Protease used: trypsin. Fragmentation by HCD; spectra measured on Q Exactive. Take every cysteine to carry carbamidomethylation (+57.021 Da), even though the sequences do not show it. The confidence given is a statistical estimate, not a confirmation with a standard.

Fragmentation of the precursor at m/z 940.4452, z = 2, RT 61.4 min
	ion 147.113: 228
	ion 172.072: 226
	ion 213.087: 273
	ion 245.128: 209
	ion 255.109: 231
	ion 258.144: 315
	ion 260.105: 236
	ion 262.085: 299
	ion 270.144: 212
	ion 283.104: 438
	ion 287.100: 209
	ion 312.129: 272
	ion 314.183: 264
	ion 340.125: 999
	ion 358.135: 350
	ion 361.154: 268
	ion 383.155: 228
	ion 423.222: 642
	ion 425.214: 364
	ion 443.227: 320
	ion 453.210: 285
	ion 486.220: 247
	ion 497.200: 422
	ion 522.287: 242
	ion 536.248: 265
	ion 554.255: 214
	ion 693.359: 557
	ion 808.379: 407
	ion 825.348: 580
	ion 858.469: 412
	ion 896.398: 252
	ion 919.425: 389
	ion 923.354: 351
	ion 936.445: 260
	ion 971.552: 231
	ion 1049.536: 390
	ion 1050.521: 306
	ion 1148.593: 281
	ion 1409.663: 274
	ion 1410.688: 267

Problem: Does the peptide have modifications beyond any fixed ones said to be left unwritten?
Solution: No.

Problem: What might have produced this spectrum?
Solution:
  EGGGGITCVLQDGNVFEK (confidence 0.99)

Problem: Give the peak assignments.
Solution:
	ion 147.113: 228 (y1)
	ion 172.072: 226 (internal GN)
	ion 213.087: 273 (unassigned)
	ion 245.128: 209 (unassigned)
	ion 255.109: 231 (unassigned)
	ion 258.144: 315 (y2-H2O)
	ion 260.105: 236 (internal CV)
	ion 262.085: 299 (internal TC)
	ion 270.144: 212 (unassigned)
	ion 283.104: 438 (b4-H2O)
	ion 287.100: 209 (internal DGN)
	ion 312.129: 272 (unassigned)
	ion 314.183: 264 (unassigned)
	ion 340.125: 999 (b5-H2O)
	ion 358.135: 350 (b5)
	ion 361.154: 268 (internal TCV)
	ion 383.155: 228 (unassigned)
	ion 423.222: 642 (y3)
	ion 425.214: 364 (unassigned)
	ion 443.227: 320 (unassigned)
	ion 453.210: 285 (b6-H2O)
	ion 486.220: 247 (unassigned)
	ion 497.200: 422 (unassigned)
	ion 522.287: 242 (y4)
	ion 536.248: 265 (unassigned)
	ion 554.255: 214 (b7-H2O)
	ion 693.359: 557 (y6)
	ion 808.379: 407 (y7)
	ion 825.348: 580 (unassigned)
	ion 858.469: 412 (unassigned)
	ion 896.398: 252 (unassigned)
	ion 919.425: 389 (y8-NH3)
	ion 923.354: 351 (unassigned)
	ion 936.445: 260 (y8)
	ion 971.552: 231 (unassigned)
	ion 1049.536: 390 (y9)
	ion 1050.521: 306 (unassigned)
	ion 1148.593: 281 (y10)
	ion 1409.663: 274 (y12)
	ion 1410.688: 267 (unassigned)

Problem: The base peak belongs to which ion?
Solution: Ion b5-H2O is the peak at m/z 340.125: the first 5 residues (EGGGG), charge 1+ after loss of water.

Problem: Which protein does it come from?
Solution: coproporphyrinogen oxidase (MMYC01_202131, A0A175WB19), residues 130 to 147.

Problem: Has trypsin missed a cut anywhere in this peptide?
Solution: Missed cleavages: none.

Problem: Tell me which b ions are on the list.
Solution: b5.